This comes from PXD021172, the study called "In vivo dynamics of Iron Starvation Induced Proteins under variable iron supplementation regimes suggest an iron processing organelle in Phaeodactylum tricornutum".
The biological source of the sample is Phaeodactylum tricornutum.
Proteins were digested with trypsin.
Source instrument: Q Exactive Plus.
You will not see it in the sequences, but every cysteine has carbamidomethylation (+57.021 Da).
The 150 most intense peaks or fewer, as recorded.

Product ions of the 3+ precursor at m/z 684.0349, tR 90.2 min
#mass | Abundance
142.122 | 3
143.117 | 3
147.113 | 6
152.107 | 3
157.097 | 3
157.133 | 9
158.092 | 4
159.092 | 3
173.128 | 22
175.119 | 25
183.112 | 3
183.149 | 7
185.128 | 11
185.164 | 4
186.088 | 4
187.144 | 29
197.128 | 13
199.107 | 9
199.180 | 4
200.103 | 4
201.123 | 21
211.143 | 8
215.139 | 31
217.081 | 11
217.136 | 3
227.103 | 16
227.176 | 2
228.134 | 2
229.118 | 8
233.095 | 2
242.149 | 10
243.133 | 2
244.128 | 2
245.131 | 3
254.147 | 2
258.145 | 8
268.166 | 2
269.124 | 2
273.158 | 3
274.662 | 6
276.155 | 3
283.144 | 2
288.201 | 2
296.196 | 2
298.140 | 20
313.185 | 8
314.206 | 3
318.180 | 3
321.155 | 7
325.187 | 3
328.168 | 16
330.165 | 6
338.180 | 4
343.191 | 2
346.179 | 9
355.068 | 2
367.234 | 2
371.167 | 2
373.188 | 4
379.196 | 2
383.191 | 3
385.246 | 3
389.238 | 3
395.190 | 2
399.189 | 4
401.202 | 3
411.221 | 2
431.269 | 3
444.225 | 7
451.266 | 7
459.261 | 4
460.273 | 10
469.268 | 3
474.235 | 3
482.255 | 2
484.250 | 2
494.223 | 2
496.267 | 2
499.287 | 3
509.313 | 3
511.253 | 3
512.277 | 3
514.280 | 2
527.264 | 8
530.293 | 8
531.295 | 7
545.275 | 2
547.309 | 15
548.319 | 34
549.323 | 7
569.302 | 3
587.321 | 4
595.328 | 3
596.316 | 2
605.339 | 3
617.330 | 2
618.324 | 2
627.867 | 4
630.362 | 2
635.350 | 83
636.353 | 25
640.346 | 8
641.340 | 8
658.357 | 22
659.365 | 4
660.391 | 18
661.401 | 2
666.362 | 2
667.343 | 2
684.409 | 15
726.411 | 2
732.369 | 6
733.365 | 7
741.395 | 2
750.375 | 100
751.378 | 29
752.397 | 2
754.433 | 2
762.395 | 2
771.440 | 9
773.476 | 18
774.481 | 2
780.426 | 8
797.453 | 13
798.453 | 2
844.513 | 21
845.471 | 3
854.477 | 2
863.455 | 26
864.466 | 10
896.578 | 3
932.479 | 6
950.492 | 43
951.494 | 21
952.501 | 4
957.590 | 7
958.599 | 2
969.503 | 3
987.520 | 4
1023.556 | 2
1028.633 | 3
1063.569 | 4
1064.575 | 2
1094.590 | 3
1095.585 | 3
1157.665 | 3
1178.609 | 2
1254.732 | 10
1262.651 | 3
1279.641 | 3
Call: LTMLQALTDLSIDSPIYR
Conf.: almost certain
Modifications: none | Chemical formula: C91H152N22O29S | Precursor error: +0.6 ppm | Intensity explained: 65% | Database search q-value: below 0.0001 | Source protein: Uncharacterized protein (PHATRDRAFT_54026, B7FQB2) | Residues: 92-109 | Measured neutral mass: 2049.083 Da | Order taken from the database: L1-T2
Labelled peaks:
mz,ion
175.12,y1
338.18,y2
451.27,y3
548.32,y4
274.66,y4(2+)
635.35,y5
318.18,y5(2+)
750.38,y6
863.46,y7
950.49,y8
1063.57,y9
1178.61,y10
1279.64,y11
215.14,b2
346.18,b3
459.26,b4
587.32,b5
658.36,b6
771.44,b7
987.52,b9
158.09,y1-NH3
321.16,y2-NH3
618.32,y5-NH3
732.37,y6-H2O
932.48,y8-H2O
197.13,b2-H2O
328.17,b3-H2O
640.35,b6-H2O
854.48,b8-H2O
969.50,b9-H2O
187.14,a2
431.27,a4
630.36,a6
157.13,internal AL-CO
173.13,internal LS-CO
183.11,internal LS-H2O
183.15,internal PI-CO
185.13,internal AL
200.10,internal QA
201.12,internal LS
211.14,internal PI
217.08,internal TD
217.14,internal ML-CO
229.12,internal DL
233.10,internal TM
242.15,internal LQ
245.13,internal ML
313.19,internal LQA
330.17,internal LTD
373.19,internal MLQ
401.20,internal ALTD
444.23,internal MLQA
474.24,internal TMLQ
549.32,y4 isotope
636.35,y5 isotope
659.37,b6 isotope
751.38,y6 isotope
951.49,y8 isotope
952.50,y8 2nd isotope
1064.58,y9 isotope
Probable second peptide in the scan: TLVNAGQLPEALALLSALEK, charge 3, m/z 684.40; its peaks: y1 147.11, y2 276.16, b3 314.21, y3 389.24, y4 460.27, b5 499.29, y5 547.31, y6 660.39, y7 773.48, b8 797.45, y8 844.51, y9 957.59, y10 1028.63, y12 1254.73